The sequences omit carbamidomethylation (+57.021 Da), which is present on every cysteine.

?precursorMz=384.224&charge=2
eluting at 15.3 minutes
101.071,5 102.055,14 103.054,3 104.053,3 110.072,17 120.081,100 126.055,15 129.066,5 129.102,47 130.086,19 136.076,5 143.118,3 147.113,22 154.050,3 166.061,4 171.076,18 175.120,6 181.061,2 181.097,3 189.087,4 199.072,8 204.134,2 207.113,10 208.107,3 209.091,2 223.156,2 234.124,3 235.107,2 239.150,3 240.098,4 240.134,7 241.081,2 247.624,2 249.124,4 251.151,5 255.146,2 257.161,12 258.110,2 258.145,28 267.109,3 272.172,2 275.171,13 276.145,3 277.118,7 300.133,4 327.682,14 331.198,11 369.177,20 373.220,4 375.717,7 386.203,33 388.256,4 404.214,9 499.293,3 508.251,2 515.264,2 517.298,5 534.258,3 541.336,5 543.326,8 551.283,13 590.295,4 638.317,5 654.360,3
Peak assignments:
y1 147.11
y3 275.17
y4 388.26
y5 517.30
y6 654.36
y6 2+ 327.68
b2 251.15
y1-H2O 129.10
y1-NH3 130.09
y3-H2O 257.16
y3-NH3 258.15
a2 223.16
immonium E 102.06
immonium H 110.07
Putative peptide: IHELGAK
Conf.: 99%
Alternatives: none
Formula: C34H58N10O10
Calculated mass: 766.4337 Da

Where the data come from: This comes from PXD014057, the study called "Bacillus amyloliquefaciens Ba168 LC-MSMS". Organism: Bacillus amyloliquefaciens. Conditions of this sample: strain: Ba168 (CGMCC 6462); material: culture supernatant proteins; medium: inorganic nitrogen medium (glucose, ammonium sulfate); time: 72 h; extract: ammonium sulfate precipitate, tryptic digest. For digestion, trypsin was used. For these measurements the instrument was Q Exactive.